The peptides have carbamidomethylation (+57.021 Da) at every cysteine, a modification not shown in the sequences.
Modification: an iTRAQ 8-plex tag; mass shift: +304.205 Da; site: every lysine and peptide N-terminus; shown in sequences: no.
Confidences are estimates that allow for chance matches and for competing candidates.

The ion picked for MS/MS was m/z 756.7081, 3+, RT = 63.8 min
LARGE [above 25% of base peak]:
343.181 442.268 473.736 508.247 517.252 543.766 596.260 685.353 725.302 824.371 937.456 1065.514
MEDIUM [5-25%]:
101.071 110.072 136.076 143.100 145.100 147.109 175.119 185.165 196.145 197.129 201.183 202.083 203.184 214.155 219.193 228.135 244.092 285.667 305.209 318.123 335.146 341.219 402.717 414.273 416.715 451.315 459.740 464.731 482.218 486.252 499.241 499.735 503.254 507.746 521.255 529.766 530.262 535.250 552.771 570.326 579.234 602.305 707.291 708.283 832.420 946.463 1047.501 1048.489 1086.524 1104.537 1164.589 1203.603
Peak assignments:
175.119 → y1
335.146 → y2
482.218 → y3
596.260 → y4
725.302 → y5
824.371 → y6
937.456 → y7
1065.514 → y8
1164.589 → y9
442.268 → b1
570.326 → b2
285.667 → b2++
685.353 → b3
343.181 → b3++
832.420 → b4
416.715 → b4++
946.463 → b5
473.736 → b5++
517.252 → b6++
1104.537 → b7
552.771 → b7++
1203.603 → b8
602.305 → b8++
1047.501 → b15++
318.123 → y2-NH3
579.234 → y4-NH3
707.291 → y5-H2O
708.283 → y5-NH3
1048.489 → y8-NH3
464.731 → b5-H2O++
508.247 → b6-H2O++
1086.524 → b7-H2O
543.766 → b7-H2O++
414.273 → a1
202.083 → internal NS
228.135 → internal VQ
244.092 → internal QD
341.219 → internal VQL
101.071 → imm. Q
110.072 → imm. H
305.209 → intact tag
Best candidate: HQDFNSAVQLVENFCR (almost certain, 99%)
Molecular formula: C91[13C]7H150N29[15N]O30S
Matched intensity: 82%
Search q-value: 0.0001
Source protein: Prothrombin (F2, P00734)
Species: Homo sapiens
Residues the ladder does not order: none

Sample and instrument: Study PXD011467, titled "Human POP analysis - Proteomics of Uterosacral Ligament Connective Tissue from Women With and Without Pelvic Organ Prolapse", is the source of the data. Sampled organism(s): Homo sapiens. Recorded for this sample: material: uterosacral ligament connective tissue. The protease here was trypsin. Instrument used: Q Exactive.